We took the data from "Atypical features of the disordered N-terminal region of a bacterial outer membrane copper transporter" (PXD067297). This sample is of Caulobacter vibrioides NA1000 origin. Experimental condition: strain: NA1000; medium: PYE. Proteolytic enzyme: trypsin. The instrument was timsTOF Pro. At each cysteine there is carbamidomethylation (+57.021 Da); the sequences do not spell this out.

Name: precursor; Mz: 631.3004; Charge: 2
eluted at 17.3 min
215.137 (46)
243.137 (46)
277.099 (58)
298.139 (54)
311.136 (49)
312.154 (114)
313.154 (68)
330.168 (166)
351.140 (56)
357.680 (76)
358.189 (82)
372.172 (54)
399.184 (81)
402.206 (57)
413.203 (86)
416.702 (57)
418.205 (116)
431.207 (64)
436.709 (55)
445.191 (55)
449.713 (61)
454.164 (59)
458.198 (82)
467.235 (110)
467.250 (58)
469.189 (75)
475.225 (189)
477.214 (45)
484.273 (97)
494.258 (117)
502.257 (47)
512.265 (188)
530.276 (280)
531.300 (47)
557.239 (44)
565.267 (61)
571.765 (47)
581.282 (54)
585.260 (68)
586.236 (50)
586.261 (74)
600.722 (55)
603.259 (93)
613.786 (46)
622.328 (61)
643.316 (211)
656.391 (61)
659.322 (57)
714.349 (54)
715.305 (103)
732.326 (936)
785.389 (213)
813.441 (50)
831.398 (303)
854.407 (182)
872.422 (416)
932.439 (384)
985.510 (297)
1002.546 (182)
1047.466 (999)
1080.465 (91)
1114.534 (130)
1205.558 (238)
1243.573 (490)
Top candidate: TLDTVEQGQDR
ID confidence: 99%
Mods: none
Chemical formula: C50H84N16O22
Calculated monoisotopic mass: 1260.5946 Da
Precursor error: -6.6 ppm
Share of listed intensity explained: 48%
Backbone bonds with an ion: 7 of 10
Protein: GumN superfamily protein (CCNA_00733, A0A0H3C5F2)
Species: Caulobacter vibrioides
Neutral mass: 1260.586 Da
Order taken from the database: T1-L2, Q9-R11
Interpreted peaks:
215.137 (46) [b2+]
243.137 (46) [unknown]
277.099 (58) [unknown]
298.139 (54) [unknown]
311.136 (49) [unknown]
312.154 (114) [b3-H2O+]
313.154 (68) [unknown]
330.168 (166) [b3+]
351.140 (56) [unknown]
357.680 (76) [unknown]
358.189 (82) [unknown]
372.172 (54) [unknown]
399.184 (81) [unknown]
402.206 (57) [unknown]
413.203 (86) [b4-H2O+]
416.702 (57) [unknown]
418.205 (116) [y3+]
431.207 (64) [b4+]
436.709 (55) [unknown]
445.191 (55) [DTVE internal]
449.713 (61) [unknown]
454.164 (59) [unknown]
458.198 (82) [y4-NH3+]
467.235 (110) [unknown]
467.250 (58) [unknown]
469.189 (75) [unknown]
475.225 (189) [y4+]
477.214 (45) [unknown]
484.273 (97) [unknown]
494.258 (117) [unknown]
502.257 (47) [unknown]
512.265 (188) [b5-H2O+]
530.276 (280) [b5+]
531.300 (47) [unknown]
557.239 (44) [unknown]
565.267 (61) [unknown]
571.765 (47) [y10-H2O++]
581.282 (54) [unknown]
585.260 (68) [unknown]
586.236 (50) [unknown]
586.261 (74) [y5-NH3+]
600.722 (55) [unknown]
603.259 (93) [unknown]
613.786 (46) [unknown]
622.328 (61) [unknown]
643.316 (211) [unknown]
656.391 (61) [unknown]
659.322 (57) [b6+]
714.349 (54) [unknown]
715.305 (103) [y6-NH3+]
732.326 (936) [y6+]
785.389 (213) [unknown]
813.441 (50) [unknown]
831.398 (303) [y7+]
854.407 (182) [unknown]
872.422 (416) [unknown]
932.439 (384) [y8+]
985.510 (297) [unknown]
1002.546 (182) [unknown]
1047.466 (999) [y9+]
1080.465 (91) [unknown]
1114.534 (130) [unknown]
1205.558 (238) [unknown]
1243.573 (490) [unknown]